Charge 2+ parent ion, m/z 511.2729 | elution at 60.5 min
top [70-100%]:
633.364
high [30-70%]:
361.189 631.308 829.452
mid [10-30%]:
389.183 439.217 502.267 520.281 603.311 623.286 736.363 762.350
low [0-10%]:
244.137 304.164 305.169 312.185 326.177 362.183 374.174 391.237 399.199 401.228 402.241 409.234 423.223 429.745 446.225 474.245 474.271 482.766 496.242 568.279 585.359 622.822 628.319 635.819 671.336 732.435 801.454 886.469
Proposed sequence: GYS(-h2o)VLEMIK (confidence 90%)
Calculated mass: 1020.5314 Da
Explained intensity: 58%
Backbone bonds with an ion: 7 of 8
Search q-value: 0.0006
Measured neutral mass: 1020.531 Da
Stretches of unproven order: I8-K9
Assigned peaks: a4 = 361.189; LEM internal = 374.174; b4 = 389.183; y3 = 391.237; y7++ = 401.228; y8-NH3++ = 474.245; a5 = 474.271; y8++ = 482.766; b5 = 502.267; y4 = 520.281; a6 = 603.311; b6 = 631.308; y5 = 633.364; y6 = 732.435; b7 = 762.350; y7 = 801.454

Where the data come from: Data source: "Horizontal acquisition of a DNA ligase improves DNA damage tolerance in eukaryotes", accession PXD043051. The sample was sourced from Adineta vaga. Recorded for this sample: material: whole animal soluble protein extract. Protease: trypsin. The mass spectrometer was timsTOF Pro.